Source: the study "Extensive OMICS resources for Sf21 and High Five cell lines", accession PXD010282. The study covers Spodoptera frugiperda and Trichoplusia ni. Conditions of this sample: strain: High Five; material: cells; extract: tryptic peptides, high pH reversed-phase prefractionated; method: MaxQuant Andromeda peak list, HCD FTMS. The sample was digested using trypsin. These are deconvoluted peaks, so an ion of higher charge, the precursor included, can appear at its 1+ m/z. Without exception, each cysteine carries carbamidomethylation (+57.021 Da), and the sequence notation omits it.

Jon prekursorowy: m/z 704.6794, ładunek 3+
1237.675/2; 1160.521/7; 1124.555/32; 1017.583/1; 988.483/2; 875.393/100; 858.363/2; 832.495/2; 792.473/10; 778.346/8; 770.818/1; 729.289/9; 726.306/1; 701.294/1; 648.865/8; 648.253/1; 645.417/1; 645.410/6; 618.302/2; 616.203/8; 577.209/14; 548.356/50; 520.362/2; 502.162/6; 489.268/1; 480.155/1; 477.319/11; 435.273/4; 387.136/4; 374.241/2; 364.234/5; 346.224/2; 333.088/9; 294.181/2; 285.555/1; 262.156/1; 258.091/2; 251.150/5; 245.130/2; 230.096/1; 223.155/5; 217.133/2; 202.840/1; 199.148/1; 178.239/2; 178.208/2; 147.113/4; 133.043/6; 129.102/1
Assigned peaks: 875.393 = y(7); 548.356 = b(5); 1124.555 = b(10); 577.209 = internal PFCGD; 477.319 = b(4); 792.473 = b(7); 729.289 = internal PCEDNI; 333.088 = internal CGD; 616.203 = internal PCEDN; 778.346 = y(6); 1160.521 = y(10); 645.410 = b(6); 502.162 = internal PCED; 133.043 = Imm-C(cam); 364.234 = b(3); 223.155 = a(2); 251.150 = b(2); 387.136 = internal PCE; 147.113 = y(1); 258.091 = internal PC; 520.362 = a(5); 217.133 = internal PF-CO; 346.224 = b(3)-H2O; 374.241 = y(3); 988.483 = y(8); 245.130 = internal PF; 858.363 = y(7)-NH3; 129.102 = y(1)-H2O; 489.268 = y(4); 480.155 = internal FCGD; 230.096 = internal PC-CO
Top candidate: HILLAPFCGDIPCEDNIK, very high
PTMs: only the fixed ones; Chemical formula: C93H146N24O28S2; Calculated mass: 2111.0180 Da; Mass error: -0.8 ppm; Cleavages seen: 13 of 17; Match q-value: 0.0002; Protein match: Bifunctional glutamate/proline--tRNA ligase (LOC113498448, A0A7E5W0U1); Residues: 1631-1648; Protein's organism: Trichoplusia ni; Measured neutral mass: 2111.016 Da; Order not fixed by the main ion series: H1-I2, G9-D10, C13-E14, N16-I17